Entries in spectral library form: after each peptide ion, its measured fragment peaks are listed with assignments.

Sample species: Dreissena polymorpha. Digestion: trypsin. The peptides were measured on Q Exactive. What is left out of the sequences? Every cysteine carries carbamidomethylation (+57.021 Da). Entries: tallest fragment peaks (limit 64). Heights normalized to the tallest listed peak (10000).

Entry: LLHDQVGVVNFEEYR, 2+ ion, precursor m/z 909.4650
129.102(1969)
136.076(1932) <Y immonium>
175.119(3417) <y1>
183.149(334)
186.123(352)
197.127(337)
199.179(682) <a2>
229.117(452)
240.135(346)
249.158(524)
251.148(1152) <internal LH>
253.094(3707) <internal HD>
288.202(402)
300.153(379)
338.182(2615) <y2>
346.221(1152) <b3-H2O>
363.138(1114)
364.231(3509) <b3>
366.175(467) <internal LHD>
381.148(1165)
400.177(393)
467.223(398) <y3>
479.256(1222) <b4>
480.216(597) <internal HDQV>
496.284(555)
579.329(408)
607.322(2182) <b5>
636.307(356)
667.853(460) <b12-NH3 2+>
706.378(1382) <b6>
709.365(416)
743.342(554) <y5>
787.868(475) <y13-NH3 2+>
796.380(4249) <y13 2+>
857.373(1806) <y6>
858.394(494)
860.401(389)
866.088(2572)
866.415(599)
887.421(1115)
887.754(428)
891.443(514)
892.427(449)
956.443(3084) <y7>
1031.493(411)
1055.500(1203) <y8>
1112.537(10000) <y9>
1157.515(414)
1211.604(4409) <y10>
1212.592(1695)
1322.618(1423) <y11-NH3>
1339.662(4309) <y11>
1437.645(565) <y12-NH3>
1454.690(5000) <y12>
1591.730(551) <y13>
Probability: 0.99

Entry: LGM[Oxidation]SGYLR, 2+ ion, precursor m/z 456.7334
70.066(1069)
72.081(1583)
74.061(346)
84.045(350)
84.081(1628)
86.097(10000) <L/I immonium>
87.056(109)
101.071(302)
102.055(127)
110.072(1658)
112.087(119) <R-NH3 immonium>
120.081(735)
124.039(445)
127.086(536)
129.102(1733)
130.086(561)
133.043(139)
136.076(688) <Y immonium>
143.118(436) <a2>
147.113(693)
158.092(280) <y1-NH3>
169.096(113)
171.113(938) <b2>
175.119(1467) <y1>
185.165(1238)
188.037(119)
199.181(874)
205.065(137) <internal GM[Oxidation]>
213.160(303)
214.023(282)
214.048(161)
223.107(717)
227.175(282)
235.075(114) <internal M[Oxidation]S>
251.102(109)
254.149(129) <b3-CH4SO>
271.175(151) <y2-NH3>
275.170(127)
284.170(106)
288.203(576) <y2>
289.158(330) <y5-H2O 2+>
318.148(160) <b3>
339.681(425)
359.185(154)
368.193(380)
386.259(117)
424.738(245) <p-CH4SO 2+>
451.263(321) <y3>
459.289(287)
508.288(1052) <y4>
530.329(444)
549.244(353)
571.310(273)
577.309(469) <y5-H2O>
595.320(2686) <y5>
605.307(290)
658.423(342)
662.329(165)
678.358(704) <y6-CH4SO>
684.399(297)
717.367(129)
735.377(1796) <y7-CH4SO>
742.358(153) <y6>
799.372(756) <y7>
Probability: 0.99

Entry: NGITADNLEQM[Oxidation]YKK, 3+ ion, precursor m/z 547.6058
120.081(2246)
127.050(1287)
127.086(977)
129.102(10000) <y1-H2O>
130.065(1019)
130.086(1271) <y1-NH3>
133.043(771)
136.076(2394) <Y immonium>
143.118(1176)
144.077(1835) <a2>
145.097(2576)
147.113(2390) <y1>
158.092(432)
159.092(793)
170.060(815)
172.072(4534) <b2>
173.092(1503)
175.119(2844)
181.061(1538)
183.113(766)
197.128(428)
199.072(775)
201.123(867)
213.929(419)
213.952(508)
216.098(6519)
223.108(769)
226.118(1262)
228.134(859)
230.077(969)
240.134(1036)
242.187(447)
268.129(862) <b3-NH3>
285.156(1888) <b3>
288.119(445) <internal TAD>
292.165(681)
325.185(430)
329.182(859)
341.218(1113)
361.198(6216)
438.271(769) <y3>
512.639(1666)
524.271(884)
525.280(919)
560.280(927)
585.299(783) <y4>
592.781(854) <y9 2+>
604.288(1357)
637.330(484)
678.823(1001) <y11 2+>
696.332(787) <y5-NH3>
713.362(933) <y5>
764.313(2427)
765.318(2734)
766.358(1278)
778.407(1182) <y6-CH4SO>
842.409(1940) <y6>
850.398(845)
851.401(1746)
877.398(2183)
878.402(2732)
891.494(419) <y7-CH4SO>
1120.563(896) <y9-CH4SO>
1184.560(1083) <y9>
Probability: 0.99